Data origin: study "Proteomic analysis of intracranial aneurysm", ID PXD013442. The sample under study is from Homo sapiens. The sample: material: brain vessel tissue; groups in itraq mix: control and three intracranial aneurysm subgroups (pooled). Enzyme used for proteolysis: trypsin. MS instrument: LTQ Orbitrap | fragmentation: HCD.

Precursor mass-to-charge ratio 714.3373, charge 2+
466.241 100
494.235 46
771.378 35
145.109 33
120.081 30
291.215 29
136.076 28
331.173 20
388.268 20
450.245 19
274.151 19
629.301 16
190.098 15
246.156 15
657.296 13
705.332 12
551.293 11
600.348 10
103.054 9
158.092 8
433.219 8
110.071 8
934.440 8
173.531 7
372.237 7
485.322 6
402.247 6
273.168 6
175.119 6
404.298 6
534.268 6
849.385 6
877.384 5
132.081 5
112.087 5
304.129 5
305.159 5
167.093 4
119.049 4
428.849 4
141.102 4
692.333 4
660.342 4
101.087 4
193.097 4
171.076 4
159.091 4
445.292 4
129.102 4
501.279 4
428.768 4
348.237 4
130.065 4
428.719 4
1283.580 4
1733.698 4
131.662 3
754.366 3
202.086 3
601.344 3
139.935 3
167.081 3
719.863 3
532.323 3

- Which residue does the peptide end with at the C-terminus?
  Arginine (R).

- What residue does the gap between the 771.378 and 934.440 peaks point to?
  Difference 163.062, in line with tyrosine (Y) (residue mass 163.063).

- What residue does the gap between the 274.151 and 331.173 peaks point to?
  The match is glycine (G): gap 57.022, residue mass 57.021.

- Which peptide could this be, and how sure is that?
  (+144.10)-EGYYGYTGAFR (99%)

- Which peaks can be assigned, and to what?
  112.087 -> imm(R-NH3); 120.081 -> imm(F); 136.076 -> imm(Y); 145.109 -> intact tag; 158.092 -> y1-NH3; 175.119 -> y1; 246.156 -> a1; 274.151 -> b1; 305.159 -> y2-NH3; 331.173 -> b2; 433.219 -> y4-NH3; 450.245 -> y4; 466.241 -> a3; 494.235 -> b3; 534.268 -> y5-NH3; 551.293 -> y5; 629.301 -> a4; 657.296 -> b4; 705.332 -> parent-H2O++; 771.378 -> y7; 849.385 -> a6; 877.384 -> b6; 934.440 -> y8

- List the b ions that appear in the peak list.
  b1, b2, b3, b4 and b6.

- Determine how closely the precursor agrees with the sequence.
  The m/z should be 714.3392 in theory, so the error is -2.7 ppm.